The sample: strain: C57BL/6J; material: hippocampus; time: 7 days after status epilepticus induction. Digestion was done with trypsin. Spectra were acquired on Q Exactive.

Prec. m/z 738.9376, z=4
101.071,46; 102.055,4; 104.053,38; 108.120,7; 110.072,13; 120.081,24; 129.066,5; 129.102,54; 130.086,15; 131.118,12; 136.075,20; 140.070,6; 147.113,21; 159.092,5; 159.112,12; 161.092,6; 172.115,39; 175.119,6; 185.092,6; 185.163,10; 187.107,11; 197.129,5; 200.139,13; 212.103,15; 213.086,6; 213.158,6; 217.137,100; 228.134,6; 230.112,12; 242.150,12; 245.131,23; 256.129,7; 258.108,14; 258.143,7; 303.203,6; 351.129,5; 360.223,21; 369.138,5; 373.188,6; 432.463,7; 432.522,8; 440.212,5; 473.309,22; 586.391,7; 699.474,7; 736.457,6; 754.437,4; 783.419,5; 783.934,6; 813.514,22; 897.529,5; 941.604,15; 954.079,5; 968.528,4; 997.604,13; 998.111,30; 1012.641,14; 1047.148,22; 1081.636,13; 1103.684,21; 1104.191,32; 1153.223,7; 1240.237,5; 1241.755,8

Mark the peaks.
147.11 [y1 +K] | 303.20 [y3 +GV] | 360.22 [y4 +G] | 473.31 [y5 +L] | 586.39 [y6 +I] | 699.47 [y7 +I] | 813.51 [y8 +N] | 941.60 [y9 +K] | 1012.64 [y10 +A] | 954.08 [y19²⁺] | 997.60 [y20²⁺ +S] | 1047.15 [y21²⁺ +V] | 1103.68 [y22²⁺ +L] | 1153.22 [y23²⁺ +V] | 1240.24 [y25²⁺ +SS] | 245.13 [b2 +ML] | 373.19 [b3 +Q] | 129.10 [y1-H2O] | 130.09 [y1-NH3] | 217.14 [a2] | 159.11 [int. SV-CO] | 185.16 [int. VL-CO] | 187.11 [int. SV] | 200.14 [int. AK] | 212.10 [int. QT-H2O] | 213.16 [int. VL] | 228.13 [int. NI] | 230.11 [int. QT] | 242.15 [int. LQ] | 258.14 [int. SGL] | 101.07 [imm. Q] | 102.06 [imm. E] | 104.05 [imm. M] | 998.11 [y20²⁺ isotope] | 1104.19 [y22²⁺ isotope]

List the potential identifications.
MLQTSSVLVSGLRGLGVEIAKNIILGGVK
How sure: 99%
Close rivals: none in contention

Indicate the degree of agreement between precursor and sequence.
Theory gives m/z 738.9374; the error is then +0.3 ppm.

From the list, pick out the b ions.
b2 and b3.